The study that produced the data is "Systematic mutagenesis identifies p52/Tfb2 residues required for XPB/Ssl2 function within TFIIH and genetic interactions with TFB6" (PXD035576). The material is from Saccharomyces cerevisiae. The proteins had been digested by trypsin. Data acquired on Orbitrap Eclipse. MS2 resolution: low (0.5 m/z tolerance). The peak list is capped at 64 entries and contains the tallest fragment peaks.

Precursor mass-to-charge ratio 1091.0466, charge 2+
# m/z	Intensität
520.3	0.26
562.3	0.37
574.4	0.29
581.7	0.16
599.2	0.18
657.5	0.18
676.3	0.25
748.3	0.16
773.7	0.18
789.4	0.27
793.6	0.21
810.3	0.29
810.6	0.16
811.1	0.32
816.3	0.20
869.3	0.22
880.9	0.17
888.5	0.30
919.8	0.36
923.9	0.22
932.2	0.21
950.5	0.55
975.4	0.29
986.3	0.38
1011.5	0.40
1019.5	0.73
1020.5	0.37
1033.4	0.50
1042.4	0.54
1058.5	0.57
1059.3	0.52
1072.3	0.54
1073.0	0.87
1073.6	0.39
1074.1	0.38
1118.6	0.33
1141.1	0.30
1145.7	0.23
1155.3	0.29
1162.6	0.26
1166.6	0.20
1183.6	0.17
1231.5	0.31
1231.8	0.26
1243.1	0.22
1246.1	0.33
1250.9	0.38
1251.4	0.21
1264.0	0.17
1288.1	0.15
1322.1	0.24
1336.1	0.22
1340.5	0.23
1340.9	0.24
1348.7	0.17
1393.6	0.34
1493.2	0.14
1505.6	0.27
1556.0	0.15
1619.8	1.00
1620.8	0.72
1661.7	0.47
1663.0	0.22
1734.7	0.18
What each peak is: y_5 = 520.3, y_6 +R = 676.3, y_7 +L = 789.4, y_9 +DD = 1019.5, y_10 +V = 1118.6, y_11 +L = 1231.5, y_14 +PQY = 1619.8, y_14^2 = 810.6, b_5 = 562.3, b_8 +PQY = 950.5, b_10 +LV = 1162.6, b_14 = 1661.7, b_10-NH3 = 1145.7, y_9 13C = 1020.5, y_14 13C = 1620.8
ID: VFSLDPQYLVDDLRPEFAG [high, 90%]
Mods: none
Formula: C101H149N23O31
Calculated monoisotopic mass: 2180.0790 Da
Protein: Small ribosomal subunit protein RACK1 (ASC1, P38011)
Location: 262-280
Species: Saccharomyces cerevisiae
Neutral mass: 2180.079 Da
Cleavage: one end was not made by the enzyme